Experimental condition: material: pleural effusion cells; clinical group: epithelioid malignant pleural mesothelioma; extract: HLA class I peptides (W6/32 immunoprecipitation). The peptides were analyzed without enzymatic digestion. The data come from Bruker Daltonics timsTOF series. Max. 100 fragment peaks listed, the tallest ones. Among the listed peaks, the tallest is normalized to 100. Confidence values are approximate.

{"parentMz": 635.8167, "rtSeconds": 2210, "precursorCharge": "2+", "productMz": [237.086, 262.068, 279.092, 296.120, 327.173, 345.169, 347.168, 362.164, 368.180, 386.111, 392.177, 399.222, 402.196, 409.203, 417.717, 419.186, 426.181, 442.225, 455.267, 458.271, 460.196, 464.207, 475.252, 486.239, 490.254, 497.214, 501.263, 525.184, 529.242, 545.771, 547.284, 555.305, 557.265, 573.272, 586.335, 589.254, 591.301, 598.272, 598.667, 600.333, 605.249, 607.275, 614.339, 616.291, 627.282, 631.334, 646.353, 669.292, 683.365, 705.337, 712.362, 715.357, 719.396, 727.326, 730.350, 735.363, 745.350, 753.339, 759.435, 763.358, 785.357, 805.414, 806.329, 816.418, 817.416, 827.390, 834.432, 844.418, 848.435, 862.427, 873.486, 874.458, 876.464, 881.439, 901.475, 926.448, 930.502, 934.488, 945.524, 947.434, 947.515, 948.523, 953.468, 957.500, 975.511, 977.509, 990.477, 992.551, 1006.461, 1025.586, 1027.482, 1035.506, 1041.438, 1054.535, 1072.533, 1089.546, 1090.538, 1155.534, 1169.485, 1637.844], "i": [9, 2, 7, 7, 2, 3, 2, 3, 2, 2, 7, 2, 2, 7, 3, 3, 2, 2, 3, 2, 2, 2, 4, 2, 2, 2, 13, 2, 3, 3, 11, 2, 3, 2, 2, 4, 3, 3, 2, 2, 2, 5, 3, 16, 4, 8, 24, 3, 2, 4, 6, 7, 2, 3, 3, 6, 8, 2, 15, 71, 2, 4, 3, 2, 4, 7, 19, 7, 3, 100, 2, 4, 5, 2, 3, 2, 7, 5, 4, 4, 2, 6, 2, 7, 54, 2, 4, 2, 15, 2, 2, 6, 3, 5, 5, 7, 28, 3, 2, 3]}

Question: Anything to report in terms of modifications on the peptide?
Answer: No, none to report.

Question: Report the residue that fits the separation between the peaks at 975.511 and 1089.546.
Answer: Difference 114.035, in line with asparagine (N) (residue mass 114.043).

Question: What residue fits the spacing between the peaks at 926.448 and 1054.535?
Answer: With a residue mass of 128.095, lysine (K) matches the gap of 128.087.

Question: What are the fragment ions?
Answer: y2 +NY (296.120), y3 +L (409.203), y8 (926.448), y9 +K (1054.535), b3 +SEK (345.169), b4 +G (402.196), b5 +V (501.263), b6 +D (616.291), b7 +F (763.358), b8 +V (862.427), b9 +L (975.511), b10 +N (1089.546), y2-NH3 (279.092), y3-NH3 (392.177), y4-H2O (490.254), y6-NH3 (753.339), b3-H2O (327.173), b6-H2O (598.272), b7-H2O (745.350), b8-H2O (844.418), b9-H2O (957.500), b10-NH3 (1072.533), a7 (735.363), a8 (834.432), a9 (947.515), prec-NH3^2 (627.282), int VDF (362.164), int GVDF (419.186), int DFVL (475.252)

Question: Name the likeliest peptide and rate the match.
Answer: SEKGVDFVLNY
Confidence: 0.99

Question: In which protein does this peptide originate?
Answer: Polyunsaturated fatty acid 5-lipoxygenase (ALOX5, P09917), residues 172 to 182.

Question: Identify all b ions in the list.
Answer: b3, b4, b5, b6, b7, b8, b9 and b10.

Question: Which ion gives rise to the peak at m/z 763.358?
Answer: mz=763.358; ion=b7; description=the first 7 residues (SEKGVDF), charge 1+

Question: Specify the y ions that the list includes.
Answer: y2, y3, y8 and y9.